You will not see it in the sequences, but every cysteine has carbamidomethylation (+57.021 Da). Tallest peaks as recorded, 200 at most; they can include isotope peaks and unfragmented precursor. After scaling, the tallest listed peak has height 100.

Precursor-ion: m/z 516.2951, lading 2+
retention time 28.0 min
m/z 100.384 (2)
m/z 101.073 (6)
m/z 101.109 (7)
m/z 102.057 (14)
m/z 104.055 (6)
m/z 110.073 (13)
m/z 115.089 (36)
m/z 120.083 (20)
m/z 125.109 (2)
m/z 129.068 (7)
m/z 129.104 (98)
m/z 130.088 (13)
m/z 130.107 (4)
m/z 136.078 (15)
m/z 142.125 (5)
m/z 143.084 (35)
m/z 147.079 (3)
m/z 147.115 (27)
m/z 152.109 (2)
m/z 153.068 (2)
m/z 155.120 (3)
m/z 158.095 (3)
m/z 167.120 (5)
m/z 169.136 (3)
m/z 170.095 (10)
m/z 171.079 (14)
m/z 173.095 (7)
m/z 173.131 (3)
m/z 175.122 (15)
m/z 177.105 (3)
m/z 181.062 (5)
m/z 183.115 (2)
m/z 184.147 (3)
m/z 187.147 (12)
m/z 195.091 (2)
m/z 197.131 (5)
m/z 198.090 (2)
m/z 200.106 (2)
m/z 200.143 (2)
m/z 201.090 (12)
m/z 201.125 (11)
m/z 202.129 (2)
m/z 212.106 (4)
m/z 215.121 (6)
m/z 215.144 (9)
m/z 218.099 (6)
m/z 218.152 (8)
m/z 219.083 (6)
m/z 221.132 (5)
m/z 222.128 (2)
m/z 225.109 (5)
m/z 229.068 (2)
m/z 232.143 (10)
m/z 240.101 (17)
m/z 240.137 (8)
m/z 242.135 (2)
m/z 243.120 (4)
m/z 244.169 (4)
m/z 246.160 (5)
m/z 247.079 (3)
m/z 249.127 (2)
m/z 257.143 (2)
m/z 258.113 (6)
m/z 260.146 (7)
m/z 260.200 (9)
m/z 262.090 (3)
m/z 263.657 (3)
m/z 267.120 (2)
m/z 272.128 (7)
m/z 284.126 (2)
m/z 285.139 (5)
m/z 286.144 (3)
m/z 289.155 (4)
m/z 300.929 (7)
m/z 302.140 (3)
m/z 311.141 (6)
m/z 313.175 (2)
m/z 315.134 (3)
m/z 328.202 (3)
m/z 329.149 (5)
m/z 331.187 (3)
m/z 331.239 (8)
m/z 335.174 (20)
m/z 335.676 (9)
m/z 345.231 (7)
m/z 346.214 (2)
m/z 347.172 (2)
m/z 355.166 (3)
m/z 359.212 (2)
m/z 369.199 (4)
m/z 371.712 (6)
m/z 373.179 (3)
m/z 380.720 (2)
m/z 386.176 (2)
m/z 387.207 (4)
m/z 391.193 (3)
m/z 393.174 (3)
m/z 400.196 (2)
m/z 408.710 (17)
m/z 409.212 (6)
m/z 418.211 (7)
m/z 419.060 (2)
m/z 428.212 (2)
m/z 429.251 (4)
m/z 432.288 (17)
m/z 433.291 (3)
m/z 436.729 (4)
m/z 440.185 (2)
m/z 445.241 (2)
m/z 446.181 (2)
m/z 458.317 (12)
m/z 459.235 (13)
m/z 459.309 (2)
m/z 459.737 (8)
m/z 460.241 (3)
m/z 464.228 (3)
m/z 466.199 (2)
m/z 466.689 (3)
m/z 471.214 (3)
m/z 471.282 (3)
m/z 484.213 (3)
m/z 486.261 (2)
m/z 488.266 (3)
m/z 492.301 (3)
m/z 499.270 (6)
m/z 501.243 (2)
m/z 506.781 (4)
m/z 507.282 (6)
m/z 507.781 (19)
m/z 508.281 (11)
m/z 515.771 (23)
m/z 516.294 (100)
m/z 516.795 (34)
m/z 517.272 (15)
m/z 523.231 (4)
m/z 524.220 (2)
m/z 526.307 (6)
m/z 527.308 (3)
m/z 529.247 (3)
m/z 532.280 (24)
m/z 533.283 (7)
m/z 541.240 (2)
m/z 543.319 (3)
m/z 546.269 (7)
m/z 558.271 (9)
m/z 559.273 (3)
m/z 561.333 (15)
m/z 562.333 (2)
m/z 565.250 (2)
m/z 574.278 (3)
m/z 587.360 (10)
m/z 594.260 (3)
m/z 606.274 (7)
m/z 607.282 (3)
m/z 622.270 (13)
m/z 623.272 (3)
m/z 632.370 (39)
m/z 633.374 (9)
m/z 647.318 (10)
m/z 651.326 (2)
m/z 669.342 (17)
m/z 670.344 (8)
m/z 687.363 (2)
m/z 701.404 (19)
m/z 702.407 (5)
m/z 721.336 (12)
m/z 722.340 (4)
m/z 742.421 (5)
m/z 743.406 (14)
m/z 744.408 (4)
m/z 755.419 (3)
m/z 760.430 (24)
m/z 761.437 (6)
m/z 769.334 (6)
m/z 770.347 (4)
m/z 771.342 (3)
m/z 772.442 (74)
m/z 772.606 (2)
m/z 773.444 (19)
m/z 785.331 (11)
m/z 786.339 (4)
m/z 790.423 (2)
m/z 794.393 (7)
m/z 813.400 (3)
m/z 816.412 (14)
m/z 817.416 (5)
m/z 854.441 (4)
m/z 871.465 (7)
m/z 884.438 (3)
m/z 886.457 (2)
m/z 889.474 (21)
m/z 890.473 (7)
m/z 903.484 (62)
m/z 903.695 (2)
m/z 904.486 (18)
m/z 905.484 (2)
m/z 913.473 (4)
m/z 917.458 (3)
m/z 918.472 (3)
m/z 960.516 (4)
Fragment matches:
y1: 175.122
y2: 246.160
y3: 345.231
y4: 458.317
y5: 587.360
y6: 701.404
y7: 772.442
y8: 903.484
b2: 260.146
b3: 331.187
b5: 574.278
b6: 687.363
y1-NH3: 158.095
y3-NH3: 328.202
y7-NH3: 755.419
y8-NH3: 886.457
b2-H2O: 242.135
b2-NH3: 243.120
b3-H2O: 313.175
b6-H2O: 669.342
b6-H2O++: 335.174
a1: 101.109
p-NH3++: 507.781
p++: 516.294
ANE internal: 315.134
imm. E: 102.057
imm. M: 104.055
b6-H2O++ iso1: 335.676
p-NH3++ iso1: 508.281
p++ iso1: 516.795
b6-H2O iso1: 670.344
y6 iso1: 702.407
y7 iso1: 773.444
y8 iso1: 904.486
y8 iso2: 905.484
Peptide: KMANEIVAR
Confidence: near certain
Precursor error: +15.8 ppm | Explained intensity: 31% | Cleavages seen: 8 of 8 | Order not fixed by the main ion series: none
Probably mixed in: LTFHGEQAK (2+), giving y1 147.115, b2 215.144, y2 218.152, y3 346.214, b4 499.270, y5 532.280, b7 813.400, y7 816.412, b8 884.438, y8 917.458

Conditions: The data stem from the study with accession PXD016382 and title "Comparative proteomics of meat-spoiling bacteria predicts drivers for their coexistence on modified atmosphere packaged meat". The sample: material: bacterial cells; medium: meat simulation medium; time: exponential growth phase. Cleaved with trypsin. How were the spectra acquired? On Q Exactive HF-X, using HCD.